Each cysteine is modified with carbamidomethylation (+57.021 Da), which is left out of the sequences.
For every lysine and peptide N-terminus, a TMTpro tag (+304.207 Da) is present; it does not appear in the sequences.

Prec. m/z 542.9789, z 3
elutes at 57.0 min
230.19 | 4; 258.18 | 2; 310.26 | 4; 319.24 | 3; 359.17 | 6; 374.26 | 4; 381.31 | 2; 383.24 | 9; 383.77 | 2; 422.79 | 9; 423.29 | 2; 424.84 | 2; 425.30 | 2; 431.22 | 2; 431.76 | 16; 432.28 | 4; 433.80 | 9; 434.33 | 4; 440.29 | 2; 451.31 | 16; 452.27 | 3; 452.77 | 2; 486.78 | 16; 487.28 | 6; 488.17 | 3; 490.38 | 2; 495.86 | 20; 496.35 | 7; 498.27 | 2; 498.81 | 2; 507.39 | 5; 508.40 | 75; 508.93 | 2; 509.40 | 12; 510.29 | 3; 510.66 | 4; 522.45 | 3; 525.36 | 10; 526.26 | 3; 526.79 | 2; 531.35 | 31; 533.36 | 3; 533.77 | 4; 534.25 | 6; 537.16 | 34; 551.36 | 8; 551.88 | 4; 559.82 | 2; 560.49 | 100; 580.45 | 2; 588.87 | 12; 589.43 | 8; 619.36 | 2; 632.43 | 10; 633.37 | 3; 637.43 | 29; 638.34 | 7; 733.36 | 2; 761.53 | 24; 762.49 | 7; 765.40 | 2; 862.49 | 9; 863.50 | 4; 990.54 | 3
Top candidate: EVVETQEGK, 99%
Chemical formula: C58[13C]14H121N13[15N]4O24
Mass error: +1.7 ppm
Intensity explained: 70%
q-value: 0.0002
Protein: Large ribosomal subunit protein mL66 (MRPS18A, Q9NVS2)
Location: 37-45
Observed mass: 1625.915 Da
Labelled peaks:
mz,ion
319.24,y3++
381.31,b4++
383.24,y4++
422.79,b5-H2O++
431.76,b5++
433.80,y5++
451.31,y1+
452.27,y1+ isotope
486.78,b6-H2O++
495.86,b6++
508.40,y2+
533.36,b2+
537.16,precursor-H2O+++
551.36,b7-H2O++
560.49,b7++
619.36,y3-H2O+
632.43,b3+
633.37,b3+ isotope
637.43,y3+
638.34,y3+ isotope
761.53,b4+
762.49,b4+ isotope
765.40,y4+
862.49,b5+
863.50,b5+ isotope
990.54,b6+

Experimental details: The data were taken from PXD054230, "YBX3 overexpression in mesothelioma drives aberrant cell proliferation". The sample was obtained from Homo sapiens. Conditions of this sample: material: cultured cells; extract: OOPS interface (RNA-bound proteins); mixed conditions: mesothelioma patient-derived cell lines 7T, 8T, 13T and healthy primary control cells. The proteins had been digested by trypsin. Acquisition details: instrument Orbitrap Fusion Lumos, fragmentation CID. Expect fragment mass errors of up to 0.5 m/z.